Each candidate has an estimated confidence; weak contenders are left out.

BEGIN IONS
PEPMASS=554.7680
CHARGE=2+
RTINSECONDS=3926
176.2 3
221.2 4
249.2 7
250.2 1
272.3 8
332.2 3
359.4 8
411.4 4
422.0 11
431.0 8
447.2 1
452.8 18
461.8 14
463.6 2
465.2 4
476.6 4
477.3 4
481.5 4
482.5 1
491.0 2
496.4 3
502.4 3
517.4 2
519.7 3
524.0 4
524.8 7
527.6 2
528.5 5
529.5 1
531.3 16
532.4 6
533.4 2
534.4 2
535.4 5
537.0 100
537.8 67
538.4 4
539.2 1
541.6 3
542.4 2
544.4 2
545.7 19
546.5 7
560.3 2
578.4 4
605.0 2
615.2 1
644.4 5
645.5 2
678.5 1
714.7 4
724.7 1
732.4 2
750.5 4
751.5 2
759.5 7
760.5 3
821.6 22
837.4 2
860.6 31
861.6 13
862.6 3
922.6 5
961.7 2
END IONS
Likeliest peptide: FTTDLD[Carbamidomethyl]SPR (prob. 90%)
Modified residues: carbamidomethylation on D6
Chemical formula: C47H73N13O18
Calculated mass: 1107.5197 Da
Share of listed intensity explained: 34%
Bonds covered: 7 of 8
Precursor neutral mass: 1107.521 Da
Residues whose order the peaks leave open: P8-R9
What each peak is: 221.2 is a2 | 249.2 is b2 | 272.3 is y2 | 332.2 is b3-H2O | 359.4 is y3 | 422.0 is y7-H2O^2 | 431.0 is y7^2 | 465.2 is b4 | 481.5 is y8^2 | 531.3 is y4 | 532.4 is y4 iso1 | 545.7 is prec-H2O^2 | 578.4 is b5 | 644.4 is y5 | 645.5 is y5 iso1 | 750.5 is b6 | 751.5 is b6 iso1 | 759.5 is y6 | 760.5 is y6 iso1 | 860.6 is y7 | 861.6 is y7 iso1

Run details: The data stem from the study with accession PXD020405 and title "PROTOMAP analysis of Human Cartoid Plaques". The sample was obtained from Homo sapiens. Sample details: material: carotid atherosclerotic plaque tissue; clinical group: carotid atherosclerosis; method: SDS-PAGE in-gel tryptic digest, label-free LC-MS/MS; fraction: gel band 1. The proteins were cleaved with trypsin. Peptide fragmentation: CID. Fragment masses are of low resolution, good to about 0.5 m/z.